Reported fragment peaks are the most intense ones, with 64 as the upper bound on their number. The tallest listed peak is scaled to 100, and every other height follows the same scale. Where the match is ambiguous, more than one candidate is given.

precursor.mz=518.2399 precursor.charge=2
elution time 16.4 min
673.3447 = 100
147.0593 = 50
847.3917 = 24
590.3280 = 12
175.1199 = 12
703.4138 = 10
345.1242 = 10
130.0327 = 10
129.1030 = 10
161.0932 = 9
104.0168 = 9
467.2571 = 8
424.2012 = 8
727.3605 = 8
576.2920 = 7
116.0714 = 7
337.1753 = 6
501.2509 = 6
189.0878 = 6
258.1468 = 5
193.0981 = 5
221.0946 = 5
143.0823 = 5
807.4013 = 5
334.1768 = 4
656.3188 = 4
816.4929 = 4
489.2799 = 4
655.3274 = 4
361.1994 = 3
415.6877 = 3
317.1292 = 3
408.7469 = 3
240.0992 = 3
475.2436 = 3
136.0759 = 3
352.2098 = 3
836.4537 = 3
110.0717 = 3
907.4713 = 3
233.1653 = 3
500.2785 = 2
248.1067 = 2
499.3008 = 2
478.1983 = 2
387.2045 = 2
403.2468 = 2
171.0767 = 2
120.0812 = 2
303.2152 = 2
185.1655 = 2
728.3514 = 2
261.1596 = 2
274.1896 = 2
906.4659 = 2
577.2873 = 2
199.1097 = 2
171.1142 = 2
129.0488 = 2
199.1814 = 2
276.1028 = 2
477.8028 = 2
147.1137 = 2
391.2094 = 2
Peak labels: 175.1199 = y1+ +R | 361.1994 = y2+ +W | 475.2436 = y3+ +N | 576.2920 = y4+ +T | 673.3447 = y5+ +P | 337.1753 = y5++ | 847.3917 = y6+ +C[Propionamide] | 424.2012 = y6++ | 189.0878 = b2+ +ST | 655.3274 = y5-H2O+ | 656.3188 = y5-NH3+ | 415.6877 = y6-NH3++ | 171.0767 = b2-H2O+ | 345.1242 = b3-H2O+ | 161.0932 = a2+ | 171.1142 = internal PT-CO | 199.1097 = internal PT | 248.1067 = internal TC[Propionamide]-CO | 276.1028 = internal TC[Propionamide]
Putative peptide: STC[Propionamide]PTNWR
Confidence: confident
Molecular formula: C43H66N14O14S
Calculated mass: 1034.4604 Da
Bond coverage: 6 of 7
Protein match: 2-oxoglutarate ferredoxin oxidoreductase subunit beta (SAMN02745219_02101, A0A1M6HU90)

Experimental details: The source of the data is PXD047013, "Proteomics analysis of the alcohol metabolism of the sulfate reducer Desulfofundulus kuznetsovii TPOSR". Sample species: Desulfofundulus sp. TPOSR. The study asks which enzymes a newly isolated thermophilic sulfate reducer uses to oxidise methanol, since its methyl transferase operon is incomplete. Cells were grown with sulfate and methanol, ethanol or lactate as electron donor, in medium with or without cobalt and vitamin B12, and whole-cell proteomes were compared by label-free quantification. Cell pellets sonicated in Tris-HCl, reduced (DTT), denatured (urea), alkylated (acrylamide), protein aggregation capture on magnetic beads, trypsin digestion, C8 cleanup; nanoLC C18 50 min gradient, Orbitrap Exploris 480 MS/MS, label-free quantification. Recorded for this sample: strain: TPOSR (DSM 110707); genome: GCF_011393055.1; material: cells; treatment: lactate (20 mM) as electron donor; time: mid-exponential phase. Proteins were digested with trypsin. Mass spectrometer: Orbitrap Exploris 480. Fragmentation method: HCD.